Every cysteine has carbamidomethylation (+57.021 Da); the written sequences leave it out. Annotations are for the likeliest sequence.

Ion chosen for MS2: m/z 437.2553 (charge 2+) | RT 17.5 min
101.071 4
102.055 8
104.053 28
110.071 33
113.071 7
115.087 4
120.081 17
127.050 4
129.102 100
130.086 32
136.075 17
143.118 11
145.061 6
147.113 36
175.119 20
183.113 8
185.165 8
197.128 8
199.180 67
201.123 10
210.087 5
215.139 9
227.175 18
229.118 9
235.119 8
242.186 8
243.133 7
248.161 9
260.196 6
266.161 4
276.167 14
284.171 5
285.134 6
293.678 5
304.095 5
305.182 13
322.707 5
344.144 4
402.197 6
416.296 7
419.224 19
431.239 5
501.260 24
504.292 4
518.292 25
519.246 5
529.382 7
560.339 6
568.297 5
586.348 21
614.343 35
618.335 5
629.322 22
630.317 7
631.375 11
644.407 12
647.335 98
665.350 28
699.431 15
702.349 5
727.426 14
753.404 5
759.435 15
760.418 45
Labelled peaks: imm(E) at 102.055, y1-H2O at 129.102, y1-NH3 at 130.086, y1 at 147.113, a2 at 199.180, int. EV-CO at 201.123, int. LE-CO at 215.139, b2 at 227.175, int. EV at 229.118, int. LE at 243.133, y2 at 248.161, y3 at 305.182, y4-NH3 at 402.197, y4 at 419.224, y5 at 518.292, y6-H2O at 629.322, y6 at 647.335, y7 at 760.418
Assignment: LLEVNGTK (high, 99%)
Modifications: none | Molecular formula: C38H68N10O13 | Theoretical neutral mass: 872.4967 Da | Matched intensity: 52% | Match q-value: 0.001 | From protein: Phosphatidylinositol-3,5-bisphosphate 3-phosphatase MTMR6 (MTMR6, Q9Y217) | Measured neutral mass: 872.496 Da | Order taken from the database: none

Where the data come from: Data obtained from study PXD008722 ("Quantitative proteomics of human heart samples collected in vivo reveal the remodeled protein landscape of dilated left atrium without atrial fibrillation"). The specimen is from Homo sapiens. The sample: material: right atrium biopsy; clinical group: mitral valve regurgitation; fraction: 8. Digestion was done with trypsin. The instrument in this experiment was Q Exactive; ions were fragmented by HCD.